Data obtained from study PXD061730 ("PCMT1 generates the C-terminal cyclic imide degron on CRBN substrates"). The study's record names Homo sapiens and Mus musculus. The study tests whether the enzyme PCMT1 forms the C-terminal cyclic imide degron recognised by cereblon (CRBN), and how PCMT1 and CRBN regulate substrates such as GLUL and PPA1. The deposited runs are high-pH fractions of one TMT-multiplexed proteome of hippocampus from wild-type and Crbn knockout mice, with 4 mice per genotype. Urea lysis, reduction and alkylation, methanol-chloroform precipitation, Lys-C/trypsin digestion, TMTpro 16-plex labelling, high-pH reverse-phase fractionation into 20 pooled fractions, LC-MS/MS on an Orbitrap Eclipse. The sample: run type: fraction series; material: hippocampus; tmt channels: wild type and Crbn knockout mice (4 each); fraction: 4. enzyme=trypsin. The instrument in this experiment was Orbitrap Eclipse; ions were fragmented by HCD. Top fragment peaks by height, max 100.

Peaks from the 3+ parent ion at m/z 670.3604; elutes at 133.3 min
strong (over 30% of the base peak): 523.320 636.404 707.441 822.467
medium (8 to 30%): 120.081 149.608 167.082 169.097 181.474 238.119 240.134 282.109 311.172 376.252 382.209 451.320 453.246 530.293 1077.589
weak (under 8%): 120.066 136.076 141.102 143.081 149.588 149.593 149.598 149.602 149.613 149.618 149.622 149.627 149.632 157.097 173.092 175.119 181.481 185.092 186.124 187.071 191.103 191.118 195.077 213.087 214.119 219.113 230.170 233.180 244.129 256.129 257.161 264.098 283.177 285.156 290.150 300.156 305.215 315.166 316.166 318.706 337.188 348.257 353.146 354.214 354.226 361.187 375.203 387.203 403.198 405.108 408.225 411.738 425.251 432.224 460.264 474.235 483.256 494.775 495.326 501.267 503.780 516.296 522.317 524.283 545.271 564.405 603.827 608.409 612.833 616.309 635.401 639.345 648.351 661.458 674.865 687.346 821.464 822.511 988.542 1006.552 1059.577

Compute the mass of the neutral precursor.
2008.059 Da, from (m/z − 1.00728) × 3.

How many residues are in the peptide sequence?
The peptide is 19 residues long.

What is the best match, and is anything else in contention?
(tmtpro)-AFLADPSAFAAAAPAAAAT 99%

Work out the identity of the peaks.
y1: 120.066
y2: 191.103
y6: 501.267
b1: 376.252
b2: 523.320
b3: 636.404
b4: 707.441
b5: 822.467
b7: 1006.552
b8: 1077.589
y2-H2O: 173.092
y3-H2O: 244.129
y4-H2O: 315.166
y6-H2O: 483.256
b7-H2O: 988.542
b8-H2O: 1059.577
a1: 348.257
a2: 495.326
a3: 608.409
int AP-CO: 141.102
int AA: 143.081
int PS-CO: 157.097
int PS-H2O: 167.082
int AP: 169.097
int PS: 185.092
int AD: 187.071
int AF-CO: 191.118
int DP: 213.087
int AAA: 214.119
int AF: 219.113
int PSA-H2O: 238.119
int AAP: 240.134
int PSA: 256.129
int AAAA: 285.156
int AFA: 290.150
int LAD: 300.156
int AAAP: 311.172
int AFAA: 361.187
int PAAAA: 382.209
int PSAF: 403.198
int PSAFA: 474.235
int PSAFAA: 545.271
imm. F: 120.081
cleaved tag: 305.215

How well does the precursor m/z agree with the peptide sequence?
Calc. m/z 670.3603, error +0.2 ppm.

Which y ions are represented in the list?
y1, y2 and y6.

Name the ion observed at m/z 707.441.
That peak, m/z 707.441, is b4: the first 4 residues (AFLA), charge 1+.

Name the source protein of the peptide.
Large ribosomal subunit protein uL10 (Rplp0, P14869, Mus musculus), residues 267 to 285.